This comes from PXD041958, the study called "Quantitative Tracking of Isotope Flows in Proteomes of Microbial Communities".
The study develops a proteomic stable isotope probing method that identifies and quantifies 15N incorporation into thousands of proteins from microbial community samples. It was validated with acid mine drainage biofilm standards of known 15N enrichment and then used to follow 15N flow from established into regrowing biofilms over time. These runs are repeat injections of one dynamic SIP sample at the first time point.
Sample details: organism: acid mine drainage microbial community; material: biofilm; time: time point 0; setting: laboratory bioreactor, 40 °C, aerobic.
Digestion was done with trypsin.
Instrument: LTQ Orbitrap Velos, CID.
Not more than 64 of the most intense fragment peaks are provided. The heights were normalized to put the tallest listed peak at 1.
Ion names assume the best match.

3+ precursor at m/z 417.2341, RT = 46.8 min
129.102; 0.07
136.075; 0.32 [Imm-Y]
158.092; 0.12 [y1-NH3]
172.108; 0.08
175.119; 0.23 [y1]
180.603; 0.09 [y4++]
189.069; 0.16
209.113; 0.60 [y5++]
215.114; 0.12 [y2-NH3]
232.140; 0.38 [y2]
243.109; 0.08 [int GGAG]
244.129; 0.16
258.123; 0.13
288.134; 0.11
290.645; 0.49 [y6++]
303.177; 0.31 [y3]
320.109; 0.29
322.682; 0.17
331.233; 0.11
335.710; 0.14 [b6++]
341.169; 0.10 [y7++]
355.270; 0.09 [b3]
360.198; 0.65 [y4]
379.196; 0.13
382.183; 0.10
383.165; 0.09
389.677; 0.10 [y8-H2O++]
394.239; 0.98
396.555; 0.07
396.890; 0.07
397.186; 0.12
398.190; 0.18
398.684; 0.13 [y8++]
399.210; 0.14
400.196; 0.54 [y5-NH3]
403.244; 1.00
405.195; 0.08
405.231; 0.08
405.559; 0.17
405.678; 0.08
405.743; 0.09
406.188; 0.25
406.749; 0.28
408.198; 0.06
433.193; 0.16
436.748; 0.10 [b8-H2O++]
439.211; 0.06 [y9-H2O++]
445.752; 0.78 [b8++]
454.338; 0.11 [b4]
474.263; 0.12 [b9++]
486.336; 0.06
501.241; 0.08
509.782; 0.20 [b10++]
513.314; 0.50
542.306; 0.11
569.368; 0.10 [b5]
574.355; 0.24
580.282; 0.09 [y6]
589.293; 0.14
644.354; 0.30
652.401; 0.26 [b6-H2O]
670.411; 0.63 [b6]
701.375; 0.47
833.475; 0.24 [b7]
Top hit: KIIVDTYGGAGR
Confidence: almost certain
PTMs: none | Elemental formula: C55H92N16O17 | Monoisotopic mass: 1248.6826 Da | Mass error: -1.7 ppm | Share of listed intensity explained: 50% | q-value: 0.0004